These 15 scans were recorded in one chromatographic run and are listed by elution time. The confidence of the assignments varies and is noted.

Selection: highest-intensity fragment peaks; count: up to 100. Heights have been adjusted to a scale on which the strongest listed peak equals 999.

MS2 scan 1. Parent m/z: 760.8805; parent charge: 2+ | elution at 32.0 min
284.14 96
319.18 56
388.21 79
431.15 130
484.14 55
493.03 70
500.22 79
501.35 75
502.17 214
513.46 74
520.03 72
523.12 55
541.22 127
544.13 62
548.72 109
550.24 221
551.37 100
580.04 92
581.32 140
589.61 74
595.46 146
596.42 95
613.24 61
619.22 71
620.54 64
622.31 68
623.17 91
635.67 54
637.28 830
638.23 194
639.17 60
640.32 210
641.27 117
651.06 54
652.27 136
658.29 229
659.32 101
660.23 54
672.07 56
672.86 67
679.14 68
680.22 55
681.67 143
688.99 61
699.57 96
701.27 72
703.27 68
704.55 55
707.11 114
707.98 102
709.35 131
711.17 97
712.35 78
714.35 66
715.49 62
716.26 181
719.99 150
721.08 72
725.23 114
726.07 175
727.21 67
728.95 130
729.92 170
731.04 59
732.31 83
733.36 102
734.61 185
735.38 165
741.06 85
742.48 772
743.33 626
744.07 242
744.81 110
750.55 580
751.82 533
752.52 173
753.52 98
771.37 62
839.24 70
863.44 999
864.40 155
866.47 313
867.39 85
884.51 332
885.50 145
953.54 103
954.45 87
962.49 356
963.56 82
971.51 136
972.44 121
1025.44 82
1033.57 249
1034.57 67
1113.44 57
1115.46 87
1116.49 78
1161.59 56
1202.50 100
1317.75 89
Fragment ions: 319.18: y3, 550.24: y6, 637.28: y7, 750.55: y8, 863.44: y9, 962.49: y10, 1033.57: y11, 1161.59: y12, 581.32: y12 2+, 658.29: b8, 771.37: b9, 884.51: b10, 971.51: b11, 1115.46: b13, 1202.50: b14, 1317.75: b15, 388.21: y4-H2O, 619.22: y7-H2O, 733.36: y8-NH3, 541.22: b7-H2O, 640.32: b8-H2O, 866.47: b10-H2O, 953.54: b11-H2O, 732.31: y8-H2O or y16 2+, 751.82: precursor-H2O 2+, 551.37: y6 isotope, 638.23: y7 isotope, 659.32: b8 isotope, 864.40: y9 isotope, 867.39: b10-H2O isotope, 885.50: b10 isotope, 963.56: y10 isotope, 1034.57: y11 isotope, 1116.49: b13 isotope
Leading candidate: GTSGGQAVLISGSSN(deam)GK (prob. 98%)
Modifications: deamidation on N15
Elemental formula: C61H105N19O26
Precursor mass error: -0.9 ppm

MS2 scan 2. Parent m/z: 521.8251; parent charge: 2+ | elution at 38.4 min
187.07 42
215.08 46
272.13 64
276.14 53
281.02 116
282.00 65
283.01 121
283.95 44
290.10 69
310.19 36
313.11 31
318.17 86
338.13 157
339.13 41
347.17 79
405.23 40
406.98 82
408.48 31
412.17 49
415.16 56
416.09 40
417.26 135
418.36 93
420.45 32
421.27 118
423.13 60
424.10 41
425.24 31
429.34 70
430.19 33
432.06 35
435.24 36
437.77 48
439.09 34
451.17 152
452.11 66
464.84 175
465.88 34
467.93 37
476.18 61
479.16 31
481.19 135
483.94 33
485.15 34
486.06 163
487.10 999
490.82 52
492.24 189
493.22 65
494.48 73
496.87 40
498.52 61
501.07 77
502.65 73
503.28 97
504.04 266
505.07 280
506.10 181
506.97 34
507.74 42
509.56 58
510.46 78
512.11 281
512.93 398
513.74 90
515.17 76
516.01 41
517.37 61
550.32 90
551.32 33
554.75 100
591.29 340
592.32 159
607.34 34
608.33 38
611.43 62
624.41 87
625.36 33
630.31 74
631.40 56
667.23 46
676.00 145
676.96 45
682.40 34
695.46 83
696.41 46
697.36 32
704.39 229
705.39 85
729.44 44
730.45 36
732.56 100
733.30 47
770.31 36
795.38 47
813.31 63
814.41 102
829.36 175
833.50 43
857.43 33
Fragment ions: 276.14: y2, 347.17: y3, 517.37: y5, 630.31: y6, 729.44: y7, 857.43: y8, 464.84: y9 2+, 313.11: b3, 412.17: b4, 624.41: b6, 695.46: b7, 607.34: b6-NH3, 625.36: b6 isotope, 696.41: b7 isotope
Leading candidate: IAQVLVAATR via the M+1 peak (prob. 90%)
Modifications: none
Elemental formula: C46H84N14O13

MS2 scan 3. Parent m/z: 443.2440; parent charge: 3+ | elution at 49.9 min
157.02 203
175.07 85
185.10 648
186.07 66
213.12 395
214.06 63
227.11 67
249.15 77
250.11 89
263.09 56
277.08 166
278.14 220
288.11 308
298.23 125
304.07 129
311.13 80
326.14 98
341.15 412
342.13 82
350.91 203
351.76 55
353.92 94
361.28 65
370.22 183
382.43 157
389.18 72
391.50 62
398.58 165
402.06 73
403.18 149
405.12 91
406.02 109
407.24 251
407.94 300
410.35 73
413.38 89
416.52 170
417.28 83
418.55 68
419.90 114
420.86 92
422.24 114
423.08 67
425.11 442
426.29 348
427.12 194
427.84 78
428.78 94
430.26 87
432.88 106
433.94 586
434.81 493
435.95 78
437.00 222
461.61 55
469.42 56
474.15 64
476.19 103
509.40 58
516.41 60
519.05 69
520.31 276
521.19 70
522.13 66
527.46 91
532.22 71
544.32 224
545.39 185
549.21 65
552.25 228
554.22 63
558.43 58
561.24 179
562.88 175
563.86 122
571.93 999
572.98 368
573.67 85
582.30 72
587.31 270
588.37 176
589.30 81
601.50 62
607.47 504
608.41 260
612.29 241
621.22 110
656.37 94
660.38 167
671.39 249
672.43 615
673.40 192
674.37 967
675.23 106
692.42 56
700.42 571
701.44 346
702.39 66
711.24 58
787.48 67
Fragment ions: 175.07: y1, 288.11: y2, 474.15: y4, 621.22: y5, 692.42: y6, 571.93: y10 2+, 607.47: y11 2+, 185.10: b2, 353.92: b7 2+, 520.31: b10 2+, 403.18: y3 or y7 2+
Leading candidate: LAEAHLAFADLR via the M+1 peak (prob. 99%)
Modifications: none
Elemental formula: C60H95N17O17

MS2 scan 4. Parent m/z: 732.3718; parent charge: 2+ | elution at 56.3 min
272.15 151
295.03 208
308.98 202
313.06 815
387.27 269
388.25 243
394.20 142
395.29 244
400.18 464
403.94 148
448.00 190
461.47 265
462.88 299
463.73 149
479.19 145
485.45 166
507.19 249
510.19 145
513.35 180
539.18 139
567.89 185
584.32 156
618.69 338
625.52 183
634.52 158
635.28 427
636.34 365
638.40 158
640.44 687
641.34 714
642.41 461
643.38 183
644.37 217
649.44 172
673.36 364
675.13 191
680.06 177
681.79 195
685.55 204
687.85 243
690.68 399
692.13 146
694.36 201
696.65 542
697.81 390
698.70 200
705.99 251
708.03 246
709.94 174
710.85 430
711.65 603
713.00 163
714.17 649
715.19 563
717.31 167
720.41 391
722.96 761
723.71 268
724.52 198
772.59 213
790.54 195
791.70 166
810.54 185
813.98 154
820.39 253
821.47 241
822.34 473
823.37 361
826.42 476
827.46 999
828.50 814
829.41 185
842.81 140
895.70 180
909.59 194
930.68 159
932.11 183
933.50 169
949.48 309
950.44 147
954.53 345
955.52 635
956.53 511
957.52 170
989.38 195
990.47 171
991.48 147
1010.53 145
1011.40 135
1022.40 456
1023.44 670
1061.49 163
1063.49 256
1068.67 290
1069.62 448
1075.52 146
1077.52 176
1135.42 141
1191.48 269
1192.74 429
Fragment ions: 272.15: y2, 400.18: y3, 513.35: y4, 673.36: y5, 820.39: y6, 949.48: y7, 618.69: y10 2+, 790.54: b7, 1063.49: b9, 1191.48: b10, 722.96: precursor-H2O 2+
Leading candidate: LLESAEFC(cam)IQPR via the M+1 peak (prob. 90%)
Modifications: carbamidomethylation on C8
Elemental formula: C64H103N17O20S

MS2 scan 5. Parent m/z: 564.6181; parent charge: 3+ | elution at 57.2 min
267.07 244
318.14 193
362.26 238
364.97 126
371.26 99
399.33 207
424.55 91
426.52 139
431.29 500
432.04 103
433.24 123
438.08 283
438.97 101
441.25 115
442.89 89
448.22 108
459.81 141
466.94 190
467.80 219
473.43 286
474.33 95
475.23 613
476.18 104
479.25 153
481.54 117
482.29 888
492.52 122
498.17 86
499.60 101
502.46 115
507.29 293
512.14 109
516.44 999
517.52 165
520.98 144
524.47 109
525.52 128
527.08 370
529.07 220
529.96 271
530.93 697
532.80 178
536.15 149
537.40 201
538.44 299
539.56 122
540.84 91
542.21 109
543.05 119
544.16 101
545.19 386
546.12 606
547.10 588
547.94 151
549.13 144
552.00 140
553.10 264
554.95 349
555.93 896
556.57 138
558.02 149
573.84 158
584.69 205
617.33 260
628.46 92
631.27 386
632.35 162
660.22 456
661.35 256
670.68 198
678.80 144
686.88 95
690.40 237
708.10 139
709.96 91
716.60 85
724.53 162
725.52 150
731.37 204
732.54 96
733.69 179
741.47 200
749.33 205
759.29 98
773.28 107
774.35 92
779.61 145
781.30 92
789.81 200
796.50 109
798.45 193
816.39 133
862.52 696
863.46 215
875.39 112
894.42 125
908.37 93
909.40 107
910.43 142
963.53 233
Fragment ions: 448.22: y3, 545.19: y4, 660.22: y5, 759.29: y6, 816.39: y7, 963.53: y8, 482.29: y8 2+, 530.93: y9 2+, 796.50: y13 2+, 631.27: b5, 875.39: b7, 466.94: b8 2+, 516.44: b9 2+, 573.84: b10 2+, 632.35: b5 isotope, 661.35: y5 isotope
Leading candidate: VRDPYPFGVDPSWR via the M+1 peak (prob. 99%)
Modifications: none
Elemental formula: C79H111N21O21

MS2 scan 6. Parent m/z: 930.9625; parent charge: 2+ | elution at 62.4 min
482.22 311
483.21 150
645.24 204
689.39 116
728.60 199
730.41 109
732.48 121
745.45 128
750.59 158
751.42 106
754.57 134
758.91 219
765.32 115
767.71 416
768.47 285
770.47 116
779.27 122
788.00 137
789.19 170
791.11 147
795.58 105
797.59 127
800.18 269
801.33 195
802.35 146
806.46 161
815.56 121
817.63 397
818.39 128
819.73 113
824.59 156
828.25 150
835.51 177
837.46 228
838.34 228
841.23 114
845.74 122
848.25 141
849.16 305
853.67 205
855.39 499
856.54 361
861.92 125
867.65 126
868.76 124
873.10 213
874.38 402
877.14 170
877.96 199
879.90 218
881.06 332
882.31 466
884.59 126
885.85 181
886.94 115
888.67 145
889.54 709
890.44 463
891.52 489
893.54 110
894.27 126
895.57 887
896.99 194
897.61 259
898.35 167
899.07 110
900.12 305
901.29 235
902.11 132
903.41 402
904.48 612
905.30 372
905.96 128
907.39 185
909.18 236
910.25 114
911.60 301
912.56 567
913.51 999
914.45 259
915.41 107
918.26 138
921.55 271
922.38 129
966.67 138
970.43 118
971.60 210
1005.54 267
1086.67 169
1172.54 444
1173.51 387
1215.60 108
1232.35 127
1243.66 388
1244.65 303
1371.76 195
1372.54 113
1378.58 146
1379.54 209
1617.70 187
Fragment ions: 482.22: y4, 645.24: y5, 855.39: y7, 970.43: y8, 1172.54: y10, 1243.66: y11, 767.71: y13 2+, 817.63: y14 2+, 874.38: y15 2+, 1005.54: b9, 1215.60: b11, 1378.58: b12, 837.46: y7-H2O, 921.55: precursor-H2O 2+, 1173.51: y10 isotope, 1244.65: y11 isotope
Leading candidate: ILVYQASDDPLYSGYR via the M+1 peak (prob. 99%)
Modifications: none
Elemental formula: C85H126N20O27

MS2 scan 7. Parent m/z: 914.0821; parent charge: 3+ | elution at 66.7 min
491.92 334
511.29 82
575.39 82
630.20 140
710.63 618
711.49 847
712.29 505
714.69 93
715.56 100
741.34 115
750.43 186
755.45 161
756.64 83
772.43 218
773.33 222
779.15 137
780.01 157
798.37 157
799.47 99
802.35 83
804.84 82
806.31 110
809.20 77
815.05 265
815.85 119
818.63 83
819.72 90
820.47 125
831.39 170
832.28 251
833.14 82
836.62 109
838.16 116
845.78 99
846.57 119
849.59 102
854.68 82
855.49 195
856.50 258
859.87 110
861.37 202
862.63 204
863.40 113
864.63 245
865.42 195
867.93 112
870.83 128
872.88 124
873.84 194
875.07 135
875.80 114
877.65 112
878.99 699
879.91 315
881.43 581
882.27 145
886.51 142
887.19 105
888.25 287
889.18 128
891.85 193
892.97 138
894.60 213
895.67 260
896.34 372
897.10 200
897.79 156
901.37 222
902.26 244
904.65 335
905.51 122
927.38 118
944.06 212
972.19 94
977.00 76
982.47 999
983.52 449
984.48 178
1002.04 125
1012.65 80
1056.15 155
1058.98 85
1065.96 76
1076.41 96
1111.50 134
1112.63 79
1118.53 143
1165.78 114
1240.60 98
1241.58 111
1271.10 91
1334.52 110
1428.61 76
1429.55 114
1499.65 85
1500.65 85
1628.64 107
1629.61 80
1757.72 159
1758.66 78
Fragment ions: 630.20: y5, 798.37: y7, 982.47: y9, 491.92: y9 2+, 1111.50: y10, 1240.60: y11, 849.59: y16 2+, 511.29: b4, 755.45: b6, 856.50: b7, 927.38: b8, 1428.61: b13, 1499.65: b14, 750.43: b14 2+, 1628.64: b15, 815.05: b15 2+, 1757.72: b16, 799.47: y7 isotope, 983.52: y9 isotope, 1112.63: y10 isotope, 1500.65: b14 isotope, 1629.61: b15 isotope, 1758.66: b16 isotope
Leading candidate: FLYSPFTADDAEAAEEPSPAEEQPK via the M+1 peak (prob. 99%)
Modifications: none
Elemental formula: C122H175N27O45

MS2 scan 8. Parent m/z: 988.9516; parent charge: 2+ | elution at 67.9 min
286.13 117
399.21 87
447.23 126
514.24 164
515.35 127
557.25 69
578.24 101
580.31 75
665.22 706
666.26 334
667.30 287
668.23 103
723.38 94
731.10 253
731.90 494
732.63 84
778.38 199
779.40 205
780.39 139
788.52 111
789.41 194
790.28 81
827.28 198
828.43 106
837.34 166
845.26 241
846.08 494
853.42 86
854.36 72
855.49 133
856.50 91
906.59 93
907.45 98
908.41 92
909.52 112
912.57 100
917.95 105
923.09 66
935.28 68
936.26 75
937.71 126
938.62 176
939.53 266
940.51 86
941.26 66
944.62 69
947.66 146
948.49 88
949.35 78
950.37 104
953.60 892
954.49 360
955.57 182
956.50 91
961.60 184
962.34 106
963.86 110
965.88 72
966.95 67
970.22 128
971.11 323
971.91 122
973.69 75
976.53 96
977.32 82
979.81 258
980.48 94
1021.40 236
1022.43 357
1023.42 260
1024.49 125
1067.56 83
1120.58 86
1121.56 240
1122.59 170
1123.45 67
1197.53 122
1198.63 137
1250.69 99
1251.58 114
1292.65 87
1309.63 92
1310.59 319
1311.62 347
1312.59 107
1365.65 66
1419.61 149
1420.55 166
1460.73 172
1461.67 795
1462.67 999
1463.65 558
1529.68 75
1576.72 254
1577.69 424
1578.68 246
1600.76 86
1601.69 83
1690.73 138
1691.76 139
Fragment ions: 837.34: y8, 938.62: y9, 1462.67: y13, 731.90: y13 2+, 788.52: y14 2+, 1690.73: y15, 846.08: y15 2+, 853.42: b8, 1197.53: b11, 665.22: y6-H2O, 1021.40: b9-H2O, 1022.43: b9-NH3, 666.26: y6-H2O isotope, 1023.42: b9-NH3 isotope, 1463.65: y13 isotope, 1691.76: y15 isotope
Leading candidate: SAKDLHSNWTGPPC(cam)HGGR (prob. 25%) / TGLWVGDC(cam)FIYNNSSSR via the M+1 peak (prob. 25%) / another sequence or form (prob. 50%)
More than one peptide fits the precursor and some of the fragments.

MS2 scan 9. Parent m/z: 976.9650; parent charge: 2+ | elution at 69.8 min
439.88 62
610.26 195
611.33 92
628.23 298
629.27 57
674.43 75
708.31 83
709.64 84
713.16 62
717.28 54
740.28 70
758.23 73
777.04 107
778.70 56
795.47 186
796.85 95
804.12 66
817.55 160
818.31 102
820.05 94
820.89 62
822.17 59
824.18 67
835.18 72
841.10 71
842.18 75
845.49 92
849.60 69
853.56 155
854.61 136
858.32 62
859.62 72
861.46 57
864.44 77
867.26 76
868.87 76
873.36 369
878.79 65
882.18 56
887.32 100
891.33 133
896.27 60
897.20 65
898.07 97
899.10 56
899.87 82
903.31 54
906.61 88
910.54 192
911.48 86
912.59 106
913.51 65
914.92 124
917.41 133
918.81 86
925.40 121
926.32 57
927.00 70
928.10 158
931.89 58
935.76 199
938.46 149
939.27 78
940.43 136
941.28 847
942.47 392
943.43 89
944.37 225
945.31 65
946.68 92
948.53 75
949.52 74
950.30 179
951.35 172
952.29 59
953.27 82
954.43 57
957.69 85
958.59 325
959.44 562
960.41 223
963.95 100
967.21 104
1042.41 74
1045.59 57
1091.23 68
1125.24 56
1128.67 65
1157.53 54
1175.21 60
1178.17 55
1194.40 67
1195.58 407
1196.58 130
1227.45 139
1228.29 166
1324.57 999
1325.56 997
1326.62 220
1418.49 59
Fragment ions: 708.31: y6, 795.47: y7, 1227.45: y11, 1324.57: y12, 817.55: y15 2+, 941.28: y17 2+, 628.23: b6, 1157.53: b11, 610.26: b6-H2O, 967.21: precursor-H2O 2+, 629.27: b6 isotope, 1325.56: y12 isotope
Leading candidate: ASC(cam)PLVPVDFASPSSFDR via the M+1 peak (prob. 98%)
Modifications: carbamidomethylation on C3
Elemental formula: C86H130N22O28S

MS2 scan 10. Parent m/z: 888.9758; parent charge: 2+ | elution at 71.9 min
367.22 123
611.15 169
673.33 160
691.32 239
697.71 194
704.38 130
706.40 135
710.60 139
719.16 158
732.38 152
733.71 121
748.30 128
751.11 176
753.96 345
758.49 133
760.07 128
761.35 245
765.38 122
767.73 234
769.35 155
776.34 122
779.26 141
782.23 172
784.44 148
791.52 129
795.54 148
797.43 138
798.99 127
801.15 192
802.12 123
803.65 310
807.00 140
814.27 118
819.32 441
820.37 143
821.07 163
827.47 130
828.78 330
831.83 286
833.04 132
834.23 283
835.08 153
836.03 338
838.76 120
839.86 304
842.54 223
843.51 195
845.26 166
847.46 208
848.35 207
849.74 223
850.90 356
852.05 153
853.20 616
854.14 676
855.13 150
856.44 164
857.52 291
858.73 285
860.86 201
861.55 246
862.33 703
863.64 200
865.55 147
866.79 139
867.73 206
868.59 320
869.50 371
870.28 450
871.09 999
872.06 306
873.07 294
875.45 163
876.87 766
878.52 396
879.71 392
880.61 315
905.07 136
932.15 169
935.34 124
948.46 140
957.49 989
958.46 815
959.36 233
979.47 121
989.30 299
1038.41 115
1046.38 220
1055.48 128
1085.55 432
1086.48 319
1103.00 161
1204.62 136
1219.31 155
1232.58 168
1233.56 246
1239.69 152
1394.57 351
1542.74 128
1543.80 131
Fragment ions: 957.49: y9, 1085.55: y10, 1232.58: y11, 691.32: b6, 819.32: b7, 1542.74: b14, 673.33: b6-H2O, 820.37: b7 isotope, 1086.48: y10 isotope, 1543.80: b14 isotope
Leading candidate: EILSTFQPLDDVAISK via the M+1 peak (prob. 80%) / another sequence or form (prob. 20%)

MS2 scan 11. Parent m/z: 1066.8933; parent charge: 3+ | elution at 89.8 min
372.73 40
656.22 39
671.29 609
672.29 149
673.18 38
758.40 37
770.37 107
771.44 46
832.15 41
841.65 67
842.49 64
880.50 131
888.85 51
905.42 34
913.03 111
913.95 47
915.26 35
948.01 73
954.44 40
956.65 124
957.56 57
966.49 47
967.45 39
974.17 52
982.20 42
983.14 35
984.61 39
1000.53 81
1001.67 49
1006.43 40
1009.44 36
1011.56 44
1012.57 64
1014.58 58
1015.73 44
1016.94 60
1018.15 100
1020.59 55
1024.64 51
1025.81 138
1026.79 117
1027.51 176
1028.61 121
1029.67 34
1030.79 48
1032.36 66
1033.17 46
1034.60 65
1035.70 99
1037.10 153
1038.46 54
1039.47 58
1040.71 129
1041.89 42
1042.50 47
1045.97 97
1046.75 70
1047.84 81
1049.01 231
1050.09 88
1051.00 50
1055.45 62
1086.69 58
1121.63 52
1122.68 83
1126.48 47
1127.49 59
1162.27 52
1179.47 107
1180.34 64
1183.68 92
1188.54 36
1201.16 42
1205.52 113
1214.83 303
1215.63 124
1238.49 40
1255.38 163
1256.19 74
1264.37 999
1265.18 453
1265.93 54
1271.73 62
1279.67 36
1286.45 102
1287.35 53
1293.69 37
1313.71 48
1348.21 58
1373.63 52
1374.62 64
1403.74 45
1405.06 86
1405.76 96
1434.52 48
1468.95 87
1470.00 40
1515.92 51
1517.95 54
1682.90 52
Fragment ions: 671.29: y6, 770.37: y7, 1027.51: y10, 1126.48: y11, 1286.45: y12, 1373.63: y13, 1682.90: y16, 1122.68: y21 2+, 1279.67: y24 2+, 954.44: b9, 1188.54: b11, 913.03: b17 2+, 956.65: b18 2+, 1121.63: b21 2+, 1214.83: b23 2+, 1264.37: b24 2+, 1348.21: b26 2+, 1405.06: b27 2+, 1468.95: b28 2+, 1009.44: y10-H2O, 1205.52: b23-H2O 2+, 1179.47: y22 2+ or b22 2+, 672.29: y6 isotope, 771.44: y7 isotope, 1028.61: y10 isotope, 1287.35: y12 isotope
Leading candidate: APWTALAENPHTILPLVSC(cam)VADAVPALQDK via the M+1 peak (prob. 99%)
Modifications: carbamidomethylation on C19
Elemental formula: C144H229N37O43S

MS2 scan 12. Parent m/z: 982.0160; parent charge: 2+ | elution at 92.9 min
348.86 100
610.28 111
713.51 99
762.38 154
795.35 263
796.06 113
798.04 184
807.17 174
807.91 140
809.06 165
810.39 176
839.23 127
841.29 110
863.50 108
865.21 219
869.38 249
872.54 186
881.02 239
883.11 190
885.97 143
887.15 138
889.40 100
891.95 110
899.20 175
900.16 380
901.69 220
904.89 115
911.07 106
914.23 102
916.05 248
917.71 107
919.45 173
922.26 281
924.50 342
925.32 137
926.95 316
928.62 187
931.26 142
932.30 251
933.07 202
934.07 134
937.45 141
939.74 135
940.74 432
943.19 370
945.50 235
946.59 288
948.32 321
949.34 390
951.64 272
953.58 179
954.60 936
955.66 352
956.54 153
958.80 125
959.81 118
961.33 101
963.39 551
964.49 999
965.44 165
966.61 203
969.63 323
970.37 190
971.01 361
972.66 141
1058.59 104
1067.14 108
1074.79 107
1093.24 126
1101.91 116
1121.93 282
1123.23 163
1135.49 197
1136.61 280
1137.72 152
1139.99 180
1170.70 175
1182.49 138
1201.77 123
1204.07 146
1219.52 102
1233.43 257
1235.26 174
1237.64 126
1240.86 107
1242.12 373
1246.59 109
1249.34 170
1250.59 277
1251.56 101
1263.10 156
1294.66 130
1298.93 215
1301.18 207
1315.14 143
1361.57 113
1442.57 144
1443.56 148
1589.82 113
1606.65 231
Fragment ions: 762.38: y6, 1136.61: y9, 713.51: b7, 1442.57: b13, 1182.49: b11-H2O, 972.66: precursor-H2O 2+, 1137.72: y9 isotope, 1443.56: b13 isotope
Leading candidate: DGNSPLELFQVEIYPLK via the M+1 peak (prob. 20%) / DGNSPLELFQ(deam)VEIYPLK (prob. 5%) / another sequence or form (prob. 75%)
The 1 Da shift has two readings: isotope or deamidation.

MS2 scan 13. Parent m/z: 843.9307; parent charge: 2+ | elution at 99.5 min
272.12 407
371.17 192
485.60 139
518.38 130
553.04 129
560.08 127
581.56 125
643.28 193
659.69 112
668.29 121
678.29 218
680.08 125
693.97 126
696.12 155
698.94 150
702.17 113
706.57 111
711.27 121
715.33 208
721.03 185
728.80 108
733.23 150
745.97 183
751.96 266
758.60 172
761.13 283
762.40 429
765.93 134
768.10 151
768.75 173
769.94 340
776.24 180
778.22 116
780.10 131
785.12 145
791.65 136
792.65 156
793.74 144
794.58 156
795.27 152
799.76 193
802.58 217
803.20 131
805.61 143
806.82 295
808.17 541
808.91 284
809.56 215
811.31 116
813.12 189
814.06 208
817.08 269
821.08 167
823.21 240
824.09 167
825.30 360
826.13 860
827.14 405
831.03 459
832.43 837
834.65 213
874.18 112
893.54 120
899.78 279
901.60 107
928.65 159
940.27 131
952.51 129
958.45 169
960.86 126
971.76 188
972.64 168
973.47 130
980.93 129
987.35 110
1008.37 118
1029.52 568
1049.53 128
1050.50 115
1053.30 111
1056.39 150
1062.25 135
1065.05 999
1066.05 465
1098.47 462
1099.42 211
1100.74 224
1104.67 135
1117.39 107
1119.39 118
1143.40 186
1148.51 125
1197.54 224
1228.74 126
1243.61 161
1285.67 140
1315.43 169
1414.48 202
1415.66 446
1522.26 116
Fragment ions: 272.12: y2, 371.17: y3, 518.38: y4, 678.29: y5, 825.30: y6, 1098.47: y8, 1197.54: y9, 834.65: precursor-H2O 2+, 1099.42: y8 isotope
Leading candidate: LLDFVC(cam)LFC(cam)FVPR via the M+1 peak (prob. 70%) / another sequence or form (prob. 30%)

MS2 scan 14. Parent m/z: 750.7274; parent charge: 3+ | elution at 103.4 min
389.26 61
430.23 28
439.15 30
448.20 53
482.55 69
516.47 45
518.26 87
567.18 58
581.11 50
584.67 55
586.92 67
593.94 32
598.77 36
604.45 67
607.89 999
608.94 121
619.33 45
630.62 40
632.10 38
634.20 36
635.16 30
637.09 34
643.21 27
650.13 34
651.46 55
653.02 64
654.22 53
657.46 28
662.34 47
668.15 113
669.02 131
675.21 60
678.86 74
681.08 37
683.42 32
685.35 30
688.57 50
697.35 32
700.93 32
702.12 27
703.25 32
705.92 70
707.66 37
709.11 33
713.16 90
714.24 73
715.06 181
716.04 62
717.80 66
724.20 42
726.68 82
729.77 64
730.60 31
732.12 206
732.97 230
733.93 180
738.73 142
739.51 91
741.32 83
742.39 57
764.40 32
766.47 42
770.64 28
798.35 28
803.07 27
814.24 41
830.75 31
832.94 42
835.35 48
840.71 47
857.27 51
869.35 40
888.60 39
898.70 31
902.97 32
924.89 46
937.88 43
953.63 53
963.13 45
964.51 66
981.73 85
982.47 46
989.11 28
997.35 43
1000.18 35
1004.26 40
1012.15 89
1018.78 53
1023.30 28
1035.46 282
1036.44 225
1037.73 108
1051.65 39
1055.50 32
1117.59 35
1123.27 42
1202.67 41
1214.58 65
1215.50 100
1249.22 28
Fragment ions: 1117.59: y9, 1214.58: y10, 607.89: y10 2+, 1012.15: y18 2+, 964.51: b9, 1035.46: b10, 518.26: b10 2+, 981.73: b18 2+, 741.32: y6-NH3, 1036.44: b10 isotope
Leading candidate: LIYFGPMAAAPPFDLEDLLR via the M+1 peak (prob. 90%)
Modifications: none
Elemental formula: C107H161N23O28S

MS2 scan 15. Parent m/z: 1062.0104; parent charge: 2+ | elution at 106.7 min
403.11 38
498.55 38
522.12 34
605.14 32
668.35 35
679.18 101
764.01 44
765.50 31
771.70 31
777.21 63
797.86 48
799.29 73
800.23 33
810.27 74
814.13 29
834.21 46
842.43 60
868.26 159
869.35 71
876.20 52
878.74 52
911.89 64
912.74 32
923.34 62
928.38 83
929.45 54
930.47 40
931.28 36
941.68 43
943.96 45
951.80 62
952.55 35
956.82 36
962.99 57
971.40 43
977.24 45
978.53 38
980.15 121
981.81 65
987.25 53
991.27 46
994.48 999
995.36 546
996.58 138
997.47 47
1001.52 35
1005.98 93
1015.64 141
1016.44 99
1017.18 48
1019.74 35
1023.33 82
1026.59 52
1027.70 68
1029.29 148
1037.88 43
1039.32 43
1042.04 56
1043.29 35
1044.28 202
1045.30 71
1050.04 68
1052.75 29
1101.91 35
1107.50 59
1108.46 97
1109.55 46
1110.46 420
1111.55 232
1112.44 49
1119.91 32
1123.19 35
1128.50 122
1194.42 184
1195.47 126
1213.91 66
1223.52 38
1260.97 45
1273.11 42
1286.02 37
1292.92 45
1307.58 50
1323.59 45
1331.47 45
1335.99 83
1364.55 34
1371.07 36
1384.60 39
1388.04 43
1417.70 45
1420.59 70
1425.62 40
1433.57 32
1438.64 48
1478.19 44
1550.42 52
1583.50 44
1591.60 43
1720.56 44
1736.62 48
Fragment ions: 403.11: y3, 679.18: y5, 810.27: y6, 994.48: y8, 1107.50: y9, 1194.42: y10, 1323.59: y11, 799.29: b7, 928.38: b8, 1015.64: b9, 1128.50: b10, 668.35: b6-H2O, 1110.46: b10-H2O, 1425.62: b13-H2O, 800.23: b7 isotope, 929.45: b8 isotope, 995.36: y8 isotope, 1195.47: y10 isotope
Leading candidate: DSLEQLLESIPSMFENNR via the M+1 peak (prob. 90%)
Modifications: none
Elemental formula: C90H144N24O33S

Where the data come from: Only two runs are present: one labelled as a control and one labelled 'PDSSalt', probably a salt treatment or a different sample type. Protease for the digest: trypsin. Dissociation method: CID. Fragment m/z values are accurate only to about 0.5.